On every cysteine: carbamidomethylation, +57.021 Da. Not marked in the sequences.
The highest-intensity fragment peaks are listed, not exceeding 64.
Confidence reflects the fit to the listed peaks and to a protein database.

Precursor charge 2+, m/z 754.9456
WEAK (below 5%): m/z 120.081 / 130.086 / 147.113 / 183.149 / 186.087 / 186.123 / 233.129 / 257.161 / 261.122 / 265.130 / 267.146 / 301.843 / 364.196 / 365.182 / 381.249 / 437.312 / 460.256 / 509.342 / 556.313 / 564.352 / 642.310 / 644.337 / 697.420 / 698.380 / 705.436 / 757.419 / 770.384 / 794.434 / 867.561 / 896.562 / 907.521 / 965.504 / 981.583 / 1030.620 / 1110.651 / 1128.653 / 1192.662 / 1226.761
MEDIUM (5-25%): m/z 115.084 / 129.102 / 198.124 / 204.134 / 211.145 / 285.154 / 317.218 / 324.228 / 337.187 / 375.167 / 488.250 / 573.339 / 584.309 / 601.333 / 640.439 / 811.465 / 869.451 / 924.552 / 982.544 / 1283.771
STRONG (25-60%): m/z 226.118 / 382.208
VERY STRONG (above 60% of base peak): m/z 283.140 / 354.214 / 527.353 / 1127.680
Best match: PQGVPYNLLPLLGK - 99%
Mods: none
Chemical formula: C72H117N17O18
Mass error: +0.3 ppm
Intensity explained: 87%
Protein: UDP-glucose 4-epimerase (SMACR_01166, A0A8S8ZHJ5)
Species: Sordaria macrospora
Neutral mass: 1507.877 Da
Cleavage: one end was not made by the enzyme
Order not shown by the fragments: P1-Q2, N7-L8, P10-L11
Interpreted peaks:
- 129.10: y(1)-H2O+
- 130.09: y(1)-NH3+
- 147.11: y(1)+
- 183.15: LP-CO internal
- 186.09: QG internal
- 186.12: y(2)-H2O+
- 198.12: a(2)+
- 204.13: y(2)+
- 211.15: LP internal
- 226.12: b(2)+
- 233.13: PY-CO internal
- 261.12: PY internal
- 265.13: b(3)-H2O+
- 283.14: b(3)+
- 285.15: QGV internal
- 317.22: y(3)+
- 324.23: LLP internal
- 354.21: a(4)+
- 364.20: b(4)-H2O+
- 365.18: b(4)-NH3+
- 375.17: PYN internal
- 381.25: PLLG internal
- 382.21: b(4)+
- 437.31: LLPL internal
- 488.25: PYNL internal
- 527.35: y(5)+
- 601.33: PYNLL internal
- 640.44: y(6)+
- 867.56: y(8)+
- 869.45: b(8)+
- 965.50: b(9)-NH3+
- 982.54: b(9)+
- 1030.62: y(9)+
- 1110.65: y(10)-NH3+
- 1127.68: y(10)+
- 1192.66: b(11)+
- 1283.77: y(12)+

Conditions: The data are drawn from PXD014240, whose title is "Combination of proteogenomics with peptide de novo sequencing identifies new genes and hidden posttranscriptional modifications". Sample source (organism): Sordaria macrospora. The sample: strain: R19027 (wild type); genotype: wild type; genome: PRJNA391581; material: mycelium; time: 7 days; medium: BMM liquid medium; method: trypsin digestion, pH 8. Digestion: trypsin.